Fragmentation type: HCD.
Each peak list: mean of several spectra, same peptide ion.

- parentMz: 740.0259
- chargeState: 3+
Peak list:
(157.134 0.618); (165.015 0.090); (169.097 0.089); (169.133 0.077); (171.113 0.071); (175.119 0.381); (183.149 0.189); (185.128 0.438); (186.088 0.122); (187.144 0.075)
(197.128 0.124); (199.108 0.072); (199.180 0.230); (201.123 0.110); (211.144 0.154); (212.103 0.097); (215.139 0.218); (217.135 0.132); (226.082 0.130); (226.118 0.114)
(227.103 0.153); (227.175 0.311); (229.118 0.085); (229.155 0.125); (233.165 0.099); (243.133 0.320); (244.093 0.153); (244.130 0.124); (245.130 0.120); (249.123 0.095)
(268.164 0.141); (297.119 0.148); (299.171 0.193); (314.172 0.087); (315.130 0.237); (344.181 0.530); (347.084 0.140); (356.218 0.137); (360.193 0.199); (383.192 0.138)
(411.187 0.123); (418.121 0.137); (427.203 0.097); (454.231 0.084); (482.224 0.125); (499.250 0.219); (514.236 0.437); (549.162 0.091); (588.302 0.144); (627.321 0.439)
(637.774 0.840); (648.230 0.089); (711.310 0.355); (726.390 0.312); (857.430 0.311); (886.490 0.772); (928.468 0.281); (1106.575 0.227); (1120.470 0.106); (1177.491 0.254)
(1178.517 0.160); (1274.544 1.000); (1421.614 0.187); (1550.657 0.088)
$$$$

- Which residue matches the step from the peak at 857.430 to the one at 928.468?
  Observed 71.038, residue mass 71.037, matched to alanine (A).

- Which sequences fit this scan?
  ALENALLEFPGC(diox)AMVISHDR [very strong, 99%]

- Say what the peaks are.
  175.119 (y1) | 427.203 (y3) | 514.236 (y4) | 627.321 (y5) | 726.390 (y6) | 857.430 (y7) | 928.468 (y8) | 185.128 (b2) | 314.172 (b3) | 499.250 (b5) | 411.187 (b4-NH3) | 482.224 (b5-NH3) | 157.134 (a2) | 297.119 (internal ENA-H2O) | 299.171 (internal NAL) | 315.130 (internal ENA) | 356.218 (internal LLE)